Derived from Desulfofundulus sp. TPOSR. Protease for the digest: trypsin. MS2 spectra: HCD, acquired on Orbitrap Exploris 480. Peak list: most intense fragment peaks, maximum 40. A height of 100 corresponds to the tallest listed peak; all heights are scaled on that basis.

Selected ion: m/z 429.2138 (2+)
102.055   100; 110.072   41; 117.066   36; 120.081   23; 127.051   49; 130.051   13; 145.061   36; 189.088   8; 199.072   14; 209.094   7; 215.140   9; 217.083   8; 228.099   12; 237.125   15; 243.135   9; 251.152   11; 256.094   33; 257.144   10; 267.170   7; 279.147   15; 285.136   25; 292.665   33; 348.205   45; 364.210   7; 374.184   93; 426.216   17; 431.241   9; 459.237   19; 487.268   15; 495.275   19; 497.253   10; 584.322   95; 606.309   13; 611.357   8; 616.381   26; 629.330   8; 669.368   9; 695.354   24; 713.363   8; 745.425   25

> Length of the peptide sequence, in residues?
Number of residues: 8.

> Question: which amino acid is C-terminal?
A = alanine.

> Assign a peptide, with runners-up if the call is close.
#1 GSEPIHFA (secure)

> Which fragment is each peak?
237.125 [y2] | 374.184 [y3] | 487.268 [y4] | 584.322 [y5] | 292.665 [y5^2+] | 713.363 [y6] | 145.061 [b2] | 695.354 [y6-H2O] | 127.051 [b2-H2O] | 256.094 [b3-H2O] | 117.066 [a2] | 189.088 [int SE-CO] | 199.072 [int SE-H2O] | 217.083 [int SE] | 251.152 [int IH] | 285.136 [int HF] | 348.205 [int PIH] | 495.275 [int PIHF] | 102.055 [E immonium] | 110.072 [H immonium] | 120.081 [F immonium]

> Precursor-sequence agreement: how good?
Calculation gives m/z 429.2112, hence an error of +6.0 ppm.

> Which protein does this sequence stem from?
NADH-quinone oxidoreductase subunit E (SAMN02745219_02956, A0A1M6KRI9, Desulfofundulus thermosubterraneus), residues 90 to 97.

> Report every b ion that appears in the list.
b2.